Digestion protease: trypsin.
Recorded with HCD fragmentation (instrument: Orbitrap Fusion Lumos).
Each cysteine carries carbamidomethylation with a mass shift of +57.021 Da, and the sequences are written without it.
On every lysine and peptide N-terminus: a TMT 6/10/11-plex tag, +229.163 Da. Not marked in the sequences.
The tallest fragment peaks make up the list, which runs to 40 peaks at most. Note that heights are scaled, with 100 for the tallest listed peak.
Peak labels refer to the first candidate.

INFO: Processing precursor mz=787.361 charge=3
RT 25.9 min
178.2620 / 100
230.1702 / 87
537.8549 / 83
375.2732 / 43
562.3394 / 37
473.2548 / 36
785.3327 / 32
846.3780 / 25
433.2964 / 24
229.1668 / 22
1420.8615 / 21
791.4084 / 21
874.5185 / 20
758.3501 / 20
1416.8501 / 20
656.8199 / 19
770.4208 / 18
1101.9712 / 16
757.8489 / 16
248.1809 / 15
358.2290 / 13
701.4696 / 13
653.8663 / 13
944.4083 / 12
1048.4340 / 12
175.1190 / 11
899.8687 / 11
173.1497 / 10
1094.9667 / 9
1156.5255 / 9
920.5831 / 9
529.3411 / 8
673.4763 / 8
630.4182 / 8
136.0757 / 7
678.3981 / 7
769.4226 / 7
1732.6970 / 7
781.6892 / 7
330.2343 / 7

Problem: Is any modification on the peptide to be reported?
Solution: Yes, list deamidation on N2.

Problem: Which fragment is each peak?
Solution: 433.2964 is y2 +GK, 562.3394 is y3 +E, 791.4084 is y5 +ND, 1156.5255 is y8 +YSD, 656.8199 is y9^2+ +R, 757.8489 is y11^2+ +SD, 944.4083 is y15^2+, 358.2290 is b1 +Q, 473.2548 is b2 +N[+0.9840], 846.3780 is b6, 1048.4340 is b8 +SD, 785.3327 is b12^2+, 899.8687 is b14^2+ +ND, 330.2343 is a1, 781.6892 is p-17^3+, 136.0757 is Imm-Y, 230.1702 is whole tag, 758.3501 is y11^2+ isotope

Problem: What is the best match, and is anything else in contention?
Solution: QN[+0.9840]GSNDSDRYSDNDEGK [secure]